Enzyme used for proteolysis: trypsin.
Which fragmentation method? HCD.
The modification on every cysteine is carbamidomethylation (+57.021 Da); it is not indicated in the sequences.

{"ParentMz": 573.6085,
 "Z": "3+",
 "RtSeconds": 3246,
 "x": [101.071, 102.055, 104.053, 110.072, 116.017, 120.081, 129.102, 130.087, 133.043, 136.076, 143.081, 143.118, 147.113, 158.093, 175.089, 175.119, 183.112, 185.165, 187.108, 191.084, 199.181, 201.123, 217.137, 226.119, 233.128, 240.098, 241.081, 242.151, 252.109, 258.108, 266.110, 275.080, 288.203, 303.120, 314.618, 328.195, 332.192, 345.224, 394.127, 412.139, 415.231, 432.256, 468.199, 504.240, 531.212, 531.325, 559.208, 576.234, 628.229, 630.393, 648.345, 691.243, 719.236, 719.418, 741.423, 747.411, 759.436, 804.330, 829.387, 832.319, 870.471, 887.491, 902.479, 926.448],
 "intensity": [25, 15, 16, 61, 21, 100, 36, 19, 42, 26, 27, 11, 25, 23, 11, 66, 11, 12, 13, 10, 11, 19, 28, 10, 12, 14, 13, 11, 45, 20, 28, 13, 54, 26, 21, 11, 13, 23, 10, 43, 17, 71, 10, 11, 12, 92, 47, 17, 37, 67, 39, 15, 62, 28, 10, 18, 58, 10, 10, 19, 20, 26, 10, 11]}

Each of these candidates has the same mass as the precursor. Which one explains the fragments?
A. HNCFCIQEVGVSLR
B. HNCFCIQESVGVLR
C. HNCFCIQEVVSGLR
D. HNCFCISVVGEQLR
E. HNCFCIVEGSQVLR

Answer: C
Number of matched b and y ions: 11 for A, 10 for B, 13 for C, 8 for D and 8 for E.

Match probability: 99%
Labelled peaks: 101.071 -> Imm-Q | 102.055 -> Imm-E | 110.072 -> Imm-H | 120.081 -> Imm-F | 133.043 -> Imm-C(cam) | 158.093 -> y1-NH3 | 175.119 -> y1 | 187.108 -> internal VS | 240.098 -> internal QE-H2O | 242.151 -> internal IQ | 252.109 -> b2 | 258.108 -> internal QE | 275.080 -> internal NC | 288.203 -> y2 | 328.195 -> y3-NH3 | 345.224 -> y3 | 394.127 -> b3-H2O | 412.139 -> b3 | 415.231 -> y4-NH3 | 432.256 -> y4 | 531.212 -> a4 | 531.325 -> y5 | 559.208 -> b4 | 630.393 -> y6 | 691.243 -> a5 | 719.236 -> b5 | 741.423 -> y7-H2O | 759.436 -> y7 | 804.330 -> a6 | 832.319 -> b6 | 870.471 -> y8-NH3 | 887.491 -> y8